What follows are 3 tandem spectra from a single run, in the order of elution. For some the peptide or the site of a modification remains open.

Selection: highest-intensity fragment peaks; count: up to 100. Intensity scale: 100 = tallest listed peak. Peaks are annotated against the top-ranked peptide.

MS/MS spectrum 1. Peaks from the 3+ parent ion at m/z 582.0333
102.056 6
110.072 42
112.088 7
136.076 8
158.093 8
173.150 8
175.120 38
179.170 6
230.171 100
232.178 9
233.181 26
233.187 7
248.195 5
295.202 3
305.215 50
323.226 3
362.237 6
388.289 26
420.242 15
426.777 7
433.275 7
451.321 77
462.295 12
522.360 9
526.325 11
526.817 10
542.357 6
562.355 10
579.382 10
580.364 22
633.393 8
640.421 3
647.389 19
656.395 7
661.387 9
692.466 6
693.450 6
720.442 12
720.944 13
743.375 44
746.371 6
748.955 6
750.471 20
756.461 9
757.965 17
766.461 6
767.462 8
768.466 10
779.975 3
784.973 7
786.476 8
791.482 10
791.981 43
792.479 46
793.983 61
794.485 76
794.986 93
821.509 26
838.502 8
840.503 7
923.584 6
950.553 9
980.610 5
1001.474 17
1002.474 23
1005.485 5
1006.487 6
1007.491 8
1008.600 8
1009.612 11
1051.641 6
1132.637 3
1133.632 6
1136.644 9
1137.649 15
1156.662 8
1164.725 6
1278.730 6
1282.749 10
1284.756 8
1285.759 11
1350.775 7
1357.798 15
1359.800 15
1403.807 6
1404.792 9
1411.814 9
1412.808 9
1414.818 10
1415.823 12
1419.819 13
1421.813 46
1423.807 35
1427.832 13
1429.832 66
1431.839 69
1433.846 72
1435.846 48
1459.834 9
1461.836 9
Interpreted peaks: 451.321 [y1], 580.364 [y2], 693.450 [y3], 750.471 [y4], 821.509 [y5], 950.553 [y6], 362.237 [b1], 923.584 [b3], 462.295 [b3^2], 1051.641 [b5], 526.325 [b5^2], 1164.725 [b6], 647.389 [b7^2], 562.355 [y2-H2O], 102.056 [imm E], 305.215 [whole tag]
Peptide: (tmtpro)-GK(tmtpro)EAGIEK(tmtpro)
Posterior probability: 90%
Other possibilities: nothing close
Elemental formula: C59[13C]21H137N13[15N]6O22
Protein match: Microtubule-actin cross-linking factor 1, isoforms 1/2/3/4 (Macf1, Q9QXZ0)
Measured neutral mass: 1743.078 Da
Order not fixed by the main ion series: none

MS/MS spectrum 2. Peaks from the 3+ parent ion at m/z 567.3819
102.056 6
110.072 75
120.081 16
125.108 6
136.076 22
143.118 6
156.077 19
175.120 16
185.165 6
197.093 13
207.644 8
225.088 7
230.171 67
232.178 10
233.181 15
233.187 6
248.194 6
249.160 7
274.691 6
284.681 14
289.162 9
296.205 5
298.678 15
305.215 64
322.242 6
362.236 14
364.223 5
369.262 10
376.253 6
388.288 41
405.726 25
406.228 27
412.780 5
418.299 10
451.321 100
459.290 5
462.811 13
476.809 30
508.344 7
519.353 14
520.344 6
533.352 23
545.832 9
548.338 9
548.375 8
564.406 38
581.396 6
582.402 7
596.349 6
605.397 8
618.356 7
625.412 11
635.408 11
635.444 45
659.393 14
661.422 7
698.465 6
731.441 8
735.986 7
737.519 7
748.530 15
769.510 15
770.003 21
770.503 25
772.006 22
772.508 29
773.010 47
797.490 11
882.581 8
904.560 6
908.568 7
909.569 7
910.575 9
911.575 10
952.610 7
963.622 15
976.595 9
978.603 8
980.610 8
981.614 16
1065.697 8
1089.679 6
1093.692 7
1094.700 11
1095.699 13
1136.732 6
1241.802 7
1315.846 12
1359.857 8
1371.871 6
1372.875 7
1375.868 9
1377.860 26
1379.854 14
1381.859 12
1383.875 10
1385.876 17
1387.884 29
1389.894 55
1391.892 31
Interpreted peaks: 451.321 [y1], 564.406 [y2], 635.444 [y3], 748.530 [y4], 963.622 [y6], 737.519 [b1], 369.262 [b1^2], 412.780 [b2^2], 952.610 [b3], 476.809 [b3^2], 1065.697 [b4], 533.352 [b4^2], 1136.732 [b5], 625.412 [b6^2], 305.215 [whole tag]
Peptide: (tmtpro)-K(tmtpro)SQLAIK(tmtpro)
Posterior probability: 45%
Other possibilities: (tmtpro)-K(tmtpro)SLQAIK(tmtpro) (confidence 15%)
The order of two neighbouring residues is in doubt.
Measured neutral mass: 1699.124 Da

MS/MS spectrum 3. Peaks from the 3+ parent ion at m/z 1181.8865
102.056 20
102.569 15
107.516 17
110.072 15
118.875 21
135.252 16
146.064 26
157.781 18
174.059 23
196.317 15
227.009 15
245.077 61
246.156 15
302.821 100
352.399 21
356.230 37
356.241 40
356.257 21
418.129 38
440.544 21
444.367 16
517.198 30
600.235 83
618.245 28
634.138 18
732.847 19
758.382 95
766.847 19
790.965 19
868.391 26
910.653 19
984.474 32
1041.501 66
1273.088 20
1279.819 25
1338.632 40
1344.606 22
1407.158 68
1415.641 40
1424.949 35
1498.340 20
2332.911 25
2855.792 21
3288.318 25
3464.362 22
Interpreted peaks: 246.156 [y2], 758.382 [y7], 984.474 [y9], 1041.501 [y10], 1344.606 [y13], 1415.641 [y14], 1338.632 [y25^2], 1407.158 [y26^2], 174.059 [b1], 418.129 [b3], 517.198 [b4], 618.245 [b5], 868.391 [b7], 1273.088 [y24-H2O^2], 600.235 [b5-H2O], 146.064 [a1], 245.077 [ED internal], 102.056 [imm E], 110.072 [imm H]
Peptide: (ac)-MEDVTLHIVERPYSGFPDASSEGPEPTQGEAR
Posterior probability: 90%
Other possibilities: nothing close
Elemental formula: C152H231N41O55S
Protein match: Caveolae-associated protein 1 (Cavin1, O54724)
Measured neutral mass: 3542.638 Da
Order not fixed by the main ion series: E2-D3, I8-D18, S20-E22, P24-E25, P26-E30, A31-R32

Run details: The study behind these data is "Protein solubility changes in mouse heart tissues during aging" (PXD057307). Source organism: Mus musculus. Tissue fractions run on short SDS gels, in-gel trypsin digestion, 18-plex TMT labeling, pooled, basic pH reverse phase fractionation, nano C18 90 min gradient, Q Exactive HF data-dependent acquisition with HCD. Sample conditions: material: heart tissue; fraction: 40. Cleaved with trypsin. Fragment spectra were generated by HCD and measured on Q Exactive HF.